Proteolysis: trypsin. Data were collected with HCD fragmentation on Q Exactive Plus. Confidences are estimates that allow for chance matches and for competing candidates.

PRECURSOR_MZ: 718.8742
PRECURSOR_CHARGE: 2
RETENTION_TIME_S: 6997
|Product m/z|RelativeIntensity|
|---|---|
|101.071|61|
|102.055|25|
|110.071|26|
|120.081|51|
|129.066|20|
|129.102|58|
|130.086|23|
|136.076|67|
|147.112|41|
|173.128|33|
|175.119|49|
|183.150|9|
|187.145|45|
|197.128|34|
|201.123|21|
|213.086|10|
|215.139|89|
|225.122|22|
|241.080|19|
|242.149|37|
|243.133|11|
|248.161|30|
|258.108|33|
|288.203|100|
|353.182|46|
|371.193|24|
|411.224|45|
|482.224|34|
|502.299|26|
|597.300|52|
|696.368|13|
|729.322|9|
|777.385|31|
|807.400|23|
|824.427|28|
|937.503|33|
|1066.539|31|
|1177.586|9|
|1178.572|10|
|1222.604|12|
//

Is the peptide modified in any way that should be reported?
No.

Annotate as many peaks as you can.
* 147.112 = y1+
* 248.161 = y2+
* 411.224 = y3+
* 597.300 = y4+
* 696.368 = y5+
* 824.427 = y6+
* 937.503 = y7+
* 1066.539 = y8+
* 243.133 = b2+
* 371.193 = b3+
* 129.102 = y1-H2O+
* 130.086 = y1-NH3+
* 807.400 = y6-NH3+
* 1177.586 = y9-NH3+
* 225.122 = b2-H2O+
* 353.182 = b3-H2O+
* 482.224 = b4-H2O+
* 102.055 = a1+
* 215.139 = a2+
* 242.149 = internal IQ
* 258.108 = internal QE
* 101.071 = Imm-Q
* 136.076 = Imm-Y

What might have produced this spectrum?
EIQELQVWYTK
Certainty: confident, 99%

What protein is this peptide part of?
Galactocerebrosidase (Galc, P54818), residues 419 to 429.

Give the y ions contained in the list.
y1, y2, y3, y4, y5, y6, y7 and y8.

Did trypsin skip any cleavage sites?
Missed sites: 0.